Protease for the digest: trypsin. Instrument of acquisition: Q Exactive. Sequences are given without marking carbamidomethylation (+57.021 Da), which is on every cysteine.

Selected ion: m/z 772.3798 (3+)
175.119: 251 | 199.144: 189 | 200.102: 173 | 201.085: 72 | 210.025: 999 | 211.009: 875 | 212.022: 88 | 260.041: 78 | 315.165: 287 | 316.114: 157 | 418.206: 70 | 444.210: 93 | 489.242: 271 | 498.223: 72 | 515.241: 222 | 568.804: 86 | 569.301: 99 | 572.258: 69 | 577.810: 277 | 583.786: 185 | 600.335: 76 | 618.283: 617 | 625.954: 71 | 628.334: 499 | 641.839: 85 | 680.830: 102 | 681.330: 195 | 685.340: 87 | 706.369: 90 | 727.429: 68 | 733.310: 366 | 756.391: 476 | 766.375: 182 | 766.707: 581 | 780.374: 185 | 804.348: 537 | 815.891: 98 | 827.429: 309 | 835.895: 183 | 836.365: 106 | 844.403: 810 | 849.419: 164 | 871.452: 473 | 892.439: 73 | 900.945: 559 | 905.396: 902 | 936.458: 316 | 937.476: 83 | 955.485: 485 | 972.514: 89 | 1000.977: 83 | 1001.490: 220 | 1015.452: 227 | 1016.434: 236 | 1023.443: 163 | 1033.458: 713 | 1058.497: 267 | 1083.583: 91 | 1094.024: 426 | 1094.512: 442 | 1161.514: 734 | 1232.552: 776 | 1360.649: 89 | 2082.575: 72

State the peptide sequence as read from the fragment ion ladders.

For precursor m/z 772.3798 and charge 3+: neutral mass 2314.118 Da.

y series, read from the C-terminus, starting from water plus a proton (19.018):
y1 175.119: +156.101 = R
y3 418.206: +243.087 = a gap, perhaps D + Q, or E + N, or G + W
y4 489.242: +71.036 = A
y5 618.283: +129.041 = E
y6 733.310: +115.027 = D
y7 804.348: +71.038 = A
y8 905.396: +101.048 = T
y9 1033.458: +128.062 = Q
y10 1161.514: +128.056 = Q
y11 1232.552: +71.038 = A
y12 1360.649: +128.097 = K
Gap between the last y ion and the whole peptide (MH+): 954.48 = a stretch that the mass alone does not identify

b-ion ladder, read starting at the N-terminus, from a single proton (1.007):
b? 315.165: +314.158 = a gap, perhaps K + W, or Q + W
b? 444.210: +129.045 = E
b? 515.241: +71.031 = A
b? 628.334: +113.093 = L/I
b? 685.340: +57.006 = G
b? 756.391: +71.051 = A
b? 827.429: +71.038 = A
b? 955.485: +128.056 = Q
b? 1083.583: +128.098 = K

These singly charged ions give only part of the sequence: {314.158}EALGAAQKAQQTADEA{243.087}R. L = Leu or Ile.

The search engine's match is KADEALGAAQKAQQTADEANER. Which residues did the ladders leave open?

Gap 314.158 -> KAD (314.159)
Gap 243.087 -> NE (243.086)
Its calculated mass is 2314.115 Da, and the precursor gives 2314.118.

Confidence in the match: very strong, 99%
Fragment matches: y8 at 905.40, y16++ at 844.40, y11 at 1232.55, y10 at 1161.51, y9 at 1033.46, y5 at 618.28, prec-NH3+++ at 766.71, y17++ at 900.95, y7 at 804.35, b6 at 628.33, b10 at 955.49, b8 at 756.39, y21++ at 1094.02, y6 at 733.31, y18++ at 936.46, b9 at 827.43, b3 at 315.17, b12++ at 577.81, y4 at 489.24, y20++ at 1058.50, y1 at 175.12, y9-NH3 at 1016.43, y9-H2O at 1015.45, b5 at 515.24, y14++ at 780.37, y16-NH3++ at 835.90, prec-H2O+++ at 766.38, AQ internal at 200.10, b17++ at 849.42, ADE internal at 316.11, y12++ at 680.83, b12-NH3++ at 569.30, y15++ at 815.89, b4 at 444.21, b11 at 1083.58, y12 at 1360.65, b7 at 685.34, b12-H2O++ at 568.80, b13++ at 641.84, y19++ at 1000.98, b10-H2O at 937.48, a6 at 600.34, y17-NH3++ at 892.44, EA internal at 201.09, b5-NH3 at 498.22, y3 at 418.21, y10-H2O++ at 572.26